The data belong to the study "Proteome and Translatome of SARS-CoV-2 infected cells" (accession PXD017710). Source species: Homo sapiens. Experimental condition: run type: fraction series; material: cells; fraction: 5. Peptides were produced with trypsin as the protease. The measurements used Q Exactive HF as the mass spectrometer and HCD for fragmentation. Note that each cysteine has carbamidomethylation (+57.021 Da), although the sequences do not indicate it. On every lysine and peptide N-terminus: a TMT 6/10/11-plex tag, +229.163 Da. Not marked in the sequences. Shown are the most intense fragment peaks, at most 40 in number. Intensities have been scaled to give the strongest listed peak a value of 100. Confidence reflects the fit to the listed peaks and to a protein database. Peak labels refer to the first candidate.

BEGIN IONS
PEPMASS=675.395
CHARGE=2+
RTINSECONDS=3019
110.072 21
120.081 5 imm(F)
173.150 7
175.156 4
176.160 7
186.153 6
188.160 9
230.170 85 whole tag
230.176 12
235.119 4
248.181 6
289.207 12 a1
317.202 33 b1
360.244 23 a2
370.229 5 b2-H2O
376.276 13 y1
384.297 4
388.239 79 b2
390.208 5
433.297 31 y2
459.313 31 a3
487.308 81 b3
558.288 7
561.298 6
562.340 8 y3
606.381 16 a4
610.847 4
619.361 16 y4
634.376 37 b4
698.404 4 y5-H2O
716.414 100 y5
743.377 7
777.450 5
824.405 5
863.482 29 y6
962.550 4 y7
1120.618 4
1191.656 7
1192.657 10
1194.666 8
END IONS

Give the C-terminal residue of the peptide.
Residue: lysine (K).

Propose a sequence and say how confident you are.
1. SAVFPGEGK [confident, 99%]

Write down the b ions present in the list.
b1, b2, b3 and b4.

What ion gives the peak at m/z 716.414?
The peak at m/z 716.414 is assigned to y5, which represents the last 5 residues (PGEGK), charge 1+.